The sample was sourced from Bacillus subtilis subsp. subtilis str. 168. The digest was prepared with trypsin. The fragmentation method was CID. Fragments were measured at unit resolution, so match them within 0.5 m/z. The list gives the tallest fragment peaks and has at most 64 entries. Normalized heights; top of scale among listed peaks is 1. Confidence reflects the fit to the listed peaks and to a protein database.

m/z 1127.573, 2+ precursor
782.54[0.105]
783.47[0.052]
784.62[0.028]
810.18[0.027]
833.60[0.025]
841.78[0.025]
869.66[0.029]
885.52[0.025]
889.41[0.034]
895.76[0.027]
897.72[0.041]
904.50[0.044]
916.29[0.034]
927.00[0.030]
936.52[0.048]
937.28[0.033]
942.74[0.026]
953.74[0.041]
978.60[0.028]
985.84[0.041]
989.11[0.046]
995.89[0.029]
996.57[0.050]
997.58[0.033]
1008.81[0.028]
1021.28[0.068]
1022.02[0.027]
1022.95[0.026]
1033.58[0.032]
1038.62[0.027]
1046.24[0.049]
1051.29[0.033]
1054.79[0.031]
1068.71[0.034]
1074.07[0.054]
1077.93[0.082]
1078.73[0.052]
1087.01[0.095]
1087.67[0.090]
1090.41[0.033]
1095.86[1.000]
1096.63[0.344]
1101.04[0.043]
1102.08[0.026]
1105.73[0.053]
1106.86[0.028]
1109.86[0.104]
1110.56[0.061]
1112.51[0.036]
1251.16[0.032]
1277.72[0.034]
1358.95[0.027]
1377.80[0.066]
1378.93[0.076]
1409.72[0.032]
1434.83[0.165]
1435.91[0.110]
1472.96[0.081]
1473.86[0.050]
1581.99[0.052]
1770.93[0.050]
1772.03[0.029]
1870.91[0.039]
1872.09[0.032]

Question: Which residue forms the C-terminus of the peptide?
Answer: K = lysine.

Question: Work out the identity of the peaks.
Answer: 782.54 y7; 996.57 y9; 1377.80 y13; 1434.83 y14; 1581.99 y15; 885.52 y17²⁺; 1472.96 b15; 978.60 y9-H2O; 783.47 y7 M+1; 997.58 y9 M+1; 1435.91 y14 M+1; 1473.86 b15 M+1

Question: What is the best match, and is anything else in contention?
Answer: NVAVTSTM[Oxidation]GPGVKVDSSTFNVK
Reliability: 99%

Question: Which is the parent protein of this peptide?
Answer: Large ribosomal subunit protein uL1 (rplA, Q06797), residues 211 to 232.

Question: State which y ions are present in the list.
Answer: y7, y9, y13, y14, y15 and y17.